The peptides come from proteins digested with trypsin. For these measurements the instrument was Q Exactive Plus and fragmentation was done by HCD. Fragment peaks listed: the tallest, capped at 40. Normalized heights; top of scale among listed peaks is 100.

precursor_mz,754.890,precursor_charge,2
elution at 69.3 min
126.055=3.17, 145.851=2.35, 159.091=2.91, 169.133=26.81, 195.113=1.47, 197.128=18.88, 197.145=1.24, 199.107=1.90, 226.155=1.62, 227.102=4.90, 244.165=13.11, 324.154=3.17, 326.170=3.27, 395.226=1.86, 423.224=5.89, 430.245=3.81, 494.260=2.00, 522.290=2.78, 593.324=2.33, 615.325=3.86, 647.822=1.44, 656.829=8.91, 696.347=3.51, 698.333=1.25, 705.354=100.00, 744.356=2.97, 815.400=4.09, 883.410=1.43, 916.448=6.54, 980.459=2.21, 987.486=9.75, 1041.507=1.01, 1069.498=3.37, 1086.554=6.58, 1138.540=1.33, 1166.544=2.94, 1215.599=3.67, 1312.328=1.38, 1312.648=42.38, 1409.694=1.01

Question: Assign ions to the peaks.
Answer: y2 +PK at 244.165 | y3 +W at 430.245 | y5 +GQ at 615.325 | y7 +AE at 815.400 | y8 +T at 916.448 | y9 +A at 987.486 | y10 +V at 1086.554 | y11 +E at 1215.599 | y12 +P at 1312.648 | y12++ at 656.829 | y13 +P at 1409.694 | y13++ at 705.354 | b2 +VP at 197.128 | b4 +PE at 423.224 | b5 +V at 522.290 | b6 +A at 593.324 | y2-H2O at 226.155 | y12-H2O++ at 647.822 | y13-H2O++ at 696.347 | a2 at 169.133 | a4 at 395.226 | PP internal at 195.113 | PE-CO internal at 199.107 | PE internal at 227.102 | PPE internal at 324.154 | PEV internal at 326.170 | PPEVA internal at 494.260 | imm. W at 159.091

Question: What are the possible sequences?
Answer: VPPEVATAEGQWPK - 0.99

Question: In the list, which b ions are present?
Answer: b2, b4, b5 and b6.

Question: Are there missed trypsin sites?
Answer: Zero missed sites.

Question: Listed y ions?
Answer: y2, y3, y5, y7, y8, y9, y10, y11, y12 and y13.